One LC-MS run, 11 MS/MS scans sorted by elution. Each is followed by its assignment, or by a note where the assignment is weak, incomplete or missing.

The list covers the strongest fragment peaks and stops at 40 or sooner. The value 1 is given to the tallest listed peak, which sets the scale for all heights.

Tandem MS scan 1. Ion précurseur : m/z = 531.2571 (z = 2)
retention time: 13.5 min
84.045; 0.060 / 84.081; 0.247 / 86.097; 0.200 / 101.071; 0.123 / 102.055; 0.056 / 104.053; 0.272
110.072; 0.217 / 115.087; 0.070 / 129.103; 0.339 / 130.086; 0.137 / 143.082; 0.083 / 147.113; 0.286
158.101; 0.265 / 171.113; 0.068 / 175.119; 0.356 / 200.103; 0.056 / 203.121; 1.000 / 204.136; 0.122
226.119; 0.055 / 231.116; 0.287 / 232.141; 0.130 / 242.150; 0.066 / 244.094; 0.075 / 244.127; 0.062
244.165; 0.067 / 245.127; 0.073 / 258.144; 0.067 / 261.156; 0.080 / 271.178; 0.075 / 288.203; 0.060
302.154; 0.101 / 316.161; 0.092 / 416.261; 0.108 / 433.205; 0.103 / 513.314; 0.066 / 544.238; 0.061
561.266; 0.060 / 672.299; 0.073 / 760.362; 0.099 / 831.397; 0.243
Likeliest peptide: MVAAQQNN(deam)GK (probable, 95%)
Mods: deamidation on N8; Error: +2.4 ppm
Ion assignments:
immonium Q-NH3	84.045
immonium K-NH3	84.081
immonium Q	101.071
immonium M	104.053
int AA-CO	115.087
y1-H2O	129.103
y1-NH3	130.086
int AA	143.082
y1	147.113
int VA	171.113
int AQ	200.103
a2	203.121
y2	204.136
b2	231.116
int VAA	242.150
b3	302.154
y4	433.205
y5-NH3	544.238
y5	561.266
y6-NH3	672.299
y7	760.362
y8	831.397

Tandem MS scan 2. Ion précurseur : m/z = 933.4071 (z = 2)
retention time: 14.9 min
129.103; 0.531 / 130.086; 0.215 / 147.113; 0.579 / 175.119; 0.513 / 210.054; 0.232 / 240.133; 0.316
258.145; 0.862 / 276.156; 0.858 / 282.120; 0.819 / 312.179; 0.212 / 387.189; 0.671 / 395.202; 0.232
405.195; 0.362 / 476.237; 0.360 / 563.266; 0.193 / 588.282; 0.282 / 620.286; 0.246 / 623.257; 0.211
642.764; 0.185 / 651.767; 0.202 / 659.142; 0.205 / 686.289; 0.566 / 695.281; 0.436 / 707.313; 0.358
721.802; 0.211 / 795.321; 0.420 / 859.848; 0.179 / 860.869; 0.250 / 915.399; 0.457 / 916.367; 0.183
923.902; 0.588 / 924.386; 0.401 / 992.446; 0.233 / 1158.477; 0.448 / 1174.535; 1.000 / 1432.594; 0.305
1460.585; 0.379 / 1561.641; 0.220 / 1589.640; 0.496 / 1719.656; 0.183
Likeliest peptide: SGHISREC(cam)TESGSAEEK selected as M+2 (probable, 90%)
Mods: carbamidomethylation on C8
Ion assignments:
y1-H2O	129.103
y1-NH3	130.086
y1	147.113
y2-H2O	258.145
y2	276.156
b3	282.120
y3-H2O	387.189
b4	395.202
y3	405.195
y4	476.237
y5	563.266
y6	620.286
b12-NH3(2+)	642.764
b13-NH3(2+)	686.289
y7	707.313
b14-NH3(2+)	721.802
p-NH3(2+)	923.902

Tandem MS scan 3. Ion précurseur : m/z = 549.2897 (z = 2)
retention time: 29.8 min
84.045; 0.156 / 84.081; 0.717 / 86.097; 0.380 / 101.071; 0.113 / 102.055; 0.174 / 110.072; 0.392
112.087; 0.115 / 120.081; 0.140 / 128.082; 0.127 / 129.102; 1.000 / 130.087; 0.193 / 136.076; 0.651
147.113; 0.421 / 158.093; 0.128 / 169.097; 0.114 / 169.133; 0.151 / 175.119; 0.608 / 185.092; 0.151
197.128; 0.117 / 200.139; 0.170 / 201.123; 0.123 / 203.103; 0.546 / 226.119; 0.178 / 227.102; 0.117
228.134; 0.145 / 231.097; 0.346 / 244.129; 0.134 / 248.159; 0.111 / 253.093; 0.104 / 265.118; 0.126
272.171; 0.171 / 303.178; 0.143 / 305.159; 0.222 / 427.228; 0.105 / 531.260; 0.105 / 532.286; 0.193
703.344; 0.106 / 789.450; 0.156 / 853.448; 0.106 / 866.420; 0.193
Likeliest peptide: KDPVVM(ox)YTK selected as M+1 (uncertain, 45%)
Ion assignments:
immonium K-NH3	84.081
y1-H2O	129.102
y1-NH3	130.087
immonium Y	136.076
y1	147.113
b2-H2O	226.119
b2-NH3	227.102
b2	244.129
y2	248.159
y7(2+)	427.228
y7-CH4SO	789.450
y7	853.448

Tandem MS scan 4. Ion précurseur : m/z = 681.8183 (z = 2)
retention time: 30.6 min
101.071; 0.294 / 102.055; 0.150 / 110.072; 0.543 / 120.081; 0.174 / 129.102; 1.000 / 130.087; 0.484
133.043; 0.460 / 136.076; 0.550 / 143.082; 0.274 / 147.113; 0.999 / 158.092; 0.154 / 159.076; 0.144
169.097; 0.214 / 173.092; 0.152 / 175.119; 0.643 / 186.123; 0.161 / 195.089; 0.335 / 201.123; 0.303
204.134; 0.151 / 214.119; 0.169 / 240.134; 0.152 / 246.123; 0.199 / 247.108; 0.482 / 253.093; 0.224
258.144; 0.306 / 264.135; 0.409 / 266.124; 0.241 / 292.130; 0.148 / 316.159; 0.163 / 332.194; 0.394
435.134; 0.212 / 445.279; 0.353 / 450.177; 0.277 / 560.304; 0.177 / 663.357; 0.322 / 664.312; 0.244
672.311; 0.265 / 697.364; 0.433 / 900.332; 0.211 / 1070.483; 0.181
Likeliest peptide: QYC(cam)NVHDIGQK selected as M+1 (secure, 98%)
Mods: carbamidomethylation on C3
Ion assignments:
a1	101.071
immonium H	110.072
y1-H2O	129.102
y1-NH3	130.087
immonium C(cam)	133.043
immonium Y	136.076
y1	147.113
int NV-CO	186.123
int NV	214.119
int HD	253.093
y2-NH3	258.144
a2	264.135
b2	292.130
y3	332.194
b3-NH3	435.134
y4	445.279
b7-H2O(2+)	450.177
y5	560.304
p-H2O(2+)	672.311
y6	697.364
b7-NH3	900.332

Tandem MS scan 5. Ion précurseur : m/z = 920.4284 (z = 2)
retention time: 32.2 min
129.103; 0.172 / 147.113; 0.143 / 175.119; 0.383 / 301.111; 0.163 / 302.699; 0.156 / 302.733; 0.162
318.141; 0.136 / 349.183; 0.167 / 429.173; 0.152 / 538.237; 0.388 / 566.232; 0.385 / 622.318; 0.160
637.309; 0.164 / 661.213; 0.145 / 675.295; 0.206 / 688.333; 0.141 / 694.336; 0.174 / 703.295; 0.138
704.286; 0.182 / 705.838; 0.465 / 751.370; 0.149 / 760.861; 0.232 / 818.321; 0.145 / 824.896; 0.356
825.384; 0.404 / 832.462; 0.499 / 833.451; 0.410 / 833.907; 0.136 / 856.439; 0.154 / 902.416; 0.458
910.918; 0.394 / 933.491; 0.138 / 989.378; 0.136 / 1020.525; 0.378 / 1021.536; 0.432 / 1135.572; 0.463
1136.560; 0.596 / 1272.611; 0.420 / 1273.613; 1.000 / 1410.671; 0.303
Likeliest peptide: GDQQHHDSTPLSSVSSR selected as M+2 (secure, 99%)
Mods: none
Ion assignments:
y1	175.119
b3	301.111
y3	349.183
b4	429.173
a5	538.237
b5	566.232
y6	622.318
a6	675.295
b6	703.295
y14-NH3(2+)	760.861
b7	818.321
y15-NH3(2+)	824.896
y8	832.462
p-NH3(2+)	910.918
y9	933.491
b9-NH3	989.378
y10	1020.525
y10 M+1	1021.536
y11	1135.572
y12	1272.611
y12 M+1	1273.613

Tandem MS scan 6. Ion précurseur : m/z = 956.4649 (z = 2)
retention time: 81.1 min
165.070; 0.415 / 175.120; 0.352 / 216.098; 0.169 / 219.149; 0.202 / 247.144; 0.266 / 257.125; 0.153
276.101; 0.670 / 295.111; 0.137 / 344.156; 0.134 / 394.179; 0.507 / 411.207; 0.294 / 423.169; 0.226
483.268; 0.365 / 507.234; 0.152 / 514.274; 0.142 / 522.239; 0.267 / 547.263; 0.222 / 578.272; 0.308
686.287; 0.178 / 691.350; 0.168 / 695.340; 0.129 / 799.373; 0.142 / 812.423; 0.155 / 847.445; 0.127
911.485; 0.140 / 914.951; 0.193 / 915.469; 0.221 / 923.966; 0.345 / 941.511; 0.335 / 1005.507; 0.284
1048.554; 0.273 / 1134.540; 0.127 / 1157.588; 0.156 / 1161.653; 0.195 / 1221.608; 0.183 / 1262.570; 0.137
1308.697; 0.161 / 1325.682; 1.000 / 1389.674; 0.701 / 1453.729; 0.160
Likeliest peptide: none found

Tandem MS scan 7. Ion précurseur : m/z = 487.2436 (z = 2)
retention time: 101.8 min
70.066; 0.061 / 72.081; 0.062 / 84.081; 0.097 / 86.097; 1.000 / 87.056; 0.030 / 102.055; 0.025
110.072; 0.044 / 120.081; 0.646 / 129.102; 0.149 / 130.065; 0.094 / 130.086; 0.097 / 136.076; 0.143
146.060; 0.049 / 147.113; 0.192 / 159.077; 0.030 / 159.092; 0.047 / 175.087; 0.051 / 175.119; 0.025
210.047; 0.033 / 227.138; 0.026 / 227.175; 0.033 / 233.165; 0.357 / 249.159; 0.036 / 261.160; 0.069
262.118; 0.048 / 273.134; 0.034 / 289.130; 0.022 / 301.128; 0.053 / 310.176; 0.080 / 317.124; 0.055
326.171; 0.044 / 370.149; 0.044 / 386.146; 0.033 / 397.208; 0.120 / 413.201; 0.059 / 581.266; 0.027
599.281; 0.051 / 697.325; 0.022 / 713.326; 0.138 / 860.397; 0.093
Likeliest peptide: LFNW(ox)SYK (favoured, 75%)
Ion assignments:
immonium K-NH3	84.081
immonium L/I	86.097
immonium N	87.056
immonium F	120.081
y1-H2O	129.102
y1-NH3	130.086
immonium Y	136.076
y1	147.113
immonium W	159.092
a2	233.165
b2	261.160
int FN	262.118
int NW(ox)-CO	289.130
y2	310.176
int NW(ox)	317.124
y3	397.208
y4-H2O	581.266
y4	599.281
y5	713.326
y6	860.397

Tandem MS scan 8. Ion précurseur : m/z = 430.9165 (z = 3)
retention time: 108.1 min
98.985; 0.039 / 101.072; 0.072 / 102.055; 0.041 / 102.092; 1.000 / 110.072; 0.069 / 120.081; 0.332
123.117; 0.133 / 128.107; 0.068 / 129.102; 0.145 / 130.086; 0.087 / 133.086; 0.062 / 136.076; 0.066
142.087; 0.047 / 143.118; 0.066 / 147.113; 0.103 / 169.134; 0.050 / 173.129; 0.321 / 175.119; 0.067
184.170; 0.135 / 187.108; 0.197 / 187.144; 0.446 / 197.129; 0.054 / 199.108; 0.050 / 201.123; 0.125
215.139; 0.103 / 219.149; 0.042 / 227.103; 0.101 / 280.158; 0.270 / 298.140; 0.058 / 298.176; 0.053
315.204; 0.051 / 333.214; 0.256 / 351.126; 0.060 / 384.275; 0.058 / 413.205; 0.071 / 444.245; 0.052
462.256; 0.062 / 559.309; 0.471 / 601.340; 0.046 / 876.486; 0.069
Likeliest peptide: TLTVFGIPEK(cm)K (favoured, 75%)
Ion assignments:
immonium E	102.055
immonium F	120.081
y1-H2O	129.102
y1-NH3	130.086
y1	147.113
int TV-CO	173.129
a2	187.144
b2-H2O	197.129
int PE-CO	199.108
int TV	201.123
b2	215.139
int PE	227.103
y4(2+)	280.158
b3-H2O	298.176
y2-H2O	315.204
y2	333.214
int PEK(cm)	413.205
y3-H2O	444.245
y3	462.256
y4	559.309
b6-H2O	601.340
y7	876.486

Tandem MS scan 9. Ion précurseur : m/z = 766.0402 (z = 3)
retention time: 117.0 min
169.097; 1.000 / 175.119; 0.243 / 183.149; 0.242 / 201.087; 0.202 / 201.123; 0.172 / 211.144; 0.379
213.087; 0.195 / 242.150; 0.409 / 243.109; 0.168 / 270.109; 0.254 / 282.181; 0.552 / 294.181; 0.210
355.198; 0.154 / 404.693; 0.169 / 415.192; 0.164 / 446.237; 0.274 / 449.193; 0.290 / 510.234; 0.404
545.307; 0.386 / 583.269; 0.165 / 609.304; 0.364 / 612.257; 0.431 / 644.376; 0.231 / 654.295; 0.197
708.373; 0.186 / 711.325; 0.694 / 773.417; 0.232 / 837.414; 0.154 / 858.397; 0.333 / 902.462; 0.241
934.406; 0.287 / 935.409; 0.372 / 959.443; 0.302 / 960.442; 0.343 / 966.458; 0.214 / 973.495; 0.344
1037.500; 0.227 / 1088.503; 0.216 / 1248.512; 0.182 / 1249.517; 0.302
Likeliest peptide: LQQTIAETNQMAEEVVSTM(ox)R selected as M+1 (probable, 90%)
Mods: oxidation on M19
Ion assignments:
y1	175.119
b2	242.150
y4-CH4SO	446.237
y4	510.234
y5-CH4SO	545.307
y5	609.304
y6-CH4SO	644.376
y6	708.373
y7-CH4SO	773.417
y7	837.414
y8-CH4SO	902.462
y8	966.458
y9-CH4SO	973.495
y9	1037.500

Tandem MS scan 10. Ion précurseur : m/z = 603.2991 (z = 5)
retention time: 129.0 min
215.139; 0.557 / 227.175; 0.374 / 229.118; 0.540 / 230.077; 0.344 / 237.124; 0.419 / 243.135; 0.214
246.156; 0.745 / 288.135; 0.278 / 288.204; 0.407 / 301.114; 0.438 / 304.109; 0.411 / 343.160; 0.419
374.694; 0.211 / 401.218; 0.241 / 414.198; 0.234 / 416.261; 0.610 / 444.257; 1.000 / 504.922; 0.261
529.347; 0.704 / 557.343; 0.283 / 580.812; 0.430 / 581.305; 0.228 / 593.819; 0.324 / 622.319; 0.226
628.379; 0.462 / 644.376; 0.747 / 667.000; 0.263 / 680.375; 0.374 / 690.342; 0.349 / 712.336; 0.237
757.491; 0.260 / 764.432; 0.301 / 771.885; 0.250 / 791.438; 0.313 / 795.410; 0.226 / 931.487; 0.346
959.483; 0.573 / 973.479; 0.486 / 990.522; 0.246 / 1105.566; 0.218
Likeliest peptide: IDNAWGNEISHANPLHHDQAFDLQIR selected as M+1 (secure, 98%)
Mods: none
Ion assignments:
b2	229.118
y2	288.204
int DNA	301.114
b3	343.160
b4	414.198
y3	416.261
y4	529.347
y5	644.376
y17(3+)	667.000
y11(2+)	690.342
y6	791.438
y13(2+)	795.410
y8	990.522
y9	1105.566

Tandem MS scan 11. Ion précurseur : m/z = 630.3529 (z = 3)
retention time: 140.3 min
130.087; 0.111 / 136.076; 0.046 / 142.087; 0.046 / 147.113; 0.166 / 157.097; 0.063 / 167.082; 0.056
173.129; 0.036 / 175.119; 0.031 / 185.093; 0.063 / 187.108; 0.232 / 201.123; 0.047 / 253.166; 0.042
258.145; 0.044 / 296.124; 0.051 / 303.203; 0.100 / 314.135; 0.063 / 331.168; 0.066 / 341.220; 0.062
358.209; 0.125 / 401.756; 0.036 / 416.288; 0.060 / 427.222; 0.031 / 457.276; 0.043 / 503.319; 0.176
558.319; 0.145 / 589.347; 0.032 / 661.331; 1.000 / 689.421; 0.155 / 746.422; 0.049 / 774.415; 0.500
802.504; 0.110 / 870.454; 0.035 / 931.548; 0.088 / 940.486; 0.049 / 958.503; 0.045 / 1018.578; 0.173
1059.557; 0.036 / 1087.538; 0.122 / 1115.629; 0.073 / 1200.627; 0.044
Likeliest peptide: LREFDLPSELK(cm)SIGVK (favoured, 75%)
Ion assignments:
y1-NH3	130.087
y1	147.113
int GV	157.097
int PS-H2O	167.082
int SI-CO	173.129
int PS	185.093
int SI	201.123
b2-NH3	253.166
int SIG	258.145
int PSE-H2O	296.124
y3	303.203
int PSE	314.135
b5(2+)	331.168
y7(2+)	401.756
y4	416.288
int LPSE	427.222
y8-H2O(2+)	457.276
y5	503.319
y10(2+)	558.319
b5	661.331
y6	689.421
a6	746.422
b6	774.415
y7	802.504
y8	931.548
b8-H2O	940.486
b8	958.503
y9	1018.578
b9	1087.538
y10	1115.629
b10	1200.627

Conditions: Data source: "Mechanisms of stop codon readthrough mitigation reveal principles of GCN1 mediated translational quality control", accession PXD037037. Species in the dataset: Caenorhabditis elegans and Homo sapiens. The peptides result from digestion with trypsin. The instrument was Q Exactive HF, and the fragmentation method was HCD.